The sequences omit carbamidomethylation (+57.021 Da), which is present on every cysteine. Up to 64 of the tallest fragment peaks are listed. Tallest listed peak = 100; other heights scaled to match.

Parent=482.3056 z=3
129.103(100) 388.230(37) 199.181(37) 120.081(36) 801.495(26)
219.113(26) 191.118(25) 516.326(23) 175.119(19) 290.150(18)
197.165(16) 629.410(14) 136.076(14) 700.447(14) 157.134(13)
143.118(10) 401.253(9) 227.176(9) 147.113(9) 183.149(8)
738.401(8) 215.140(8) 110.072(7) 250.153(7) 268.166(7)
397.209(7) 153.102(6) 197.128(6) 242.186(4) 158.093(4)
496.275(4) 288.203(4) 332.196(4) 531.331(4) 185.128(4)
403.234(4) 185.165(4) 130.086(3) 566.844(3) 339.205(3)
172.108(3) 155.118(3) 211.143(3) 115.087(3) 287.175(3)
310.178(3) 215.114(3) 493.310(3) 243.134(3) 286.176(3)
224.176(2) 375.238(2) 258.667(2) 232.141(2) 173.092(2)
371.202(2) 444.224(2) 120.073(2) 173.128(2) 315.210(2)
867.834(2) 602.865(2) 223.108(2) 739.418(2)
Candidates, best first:
  KIAFAITAIKGVGR, firm
Mass error: +1.7 ppm | Explained intensity: 40% | Protein match: Small ribosomal subunit protein uS13 (RPS18, P62269) | Location: 25-38 | Neutral mass: 1443.895 Da | Order not shown by the fragments: K1-I2, G11-V12
Ions assigned:
imm(F) 120.081
y1-17 158.093
y1 175.119
y2-17 215.114
b2-18 224.176
y2 232.141
b2 242.186
y5-17^2+ 250.153
y5^2+ 258.667
int(AIT-18) 268.166
int(AIT) 286.176
int(AFA) 290.150
y6^2+ 315.210
int(IAF) 332.196
y4-17 371.202
y4 388.230
y8^2+ 401.253
int(IAFA) 403.234
y10^2+ 493.310
y5 516.326
b5 531.331
y11^2+ 566.844
y6 629.410
y7 700.447
y8 801.495

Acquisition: Organism of origin: Homo sapiens. Sample conditions: strain: HEK293T; material: cells; genotype: control shRNA; extract: anti-FLAG immunoprecipitation. The proteins were cleaved with trypsin. Instrument used: Q Exactive. Fragmentation used: HCD.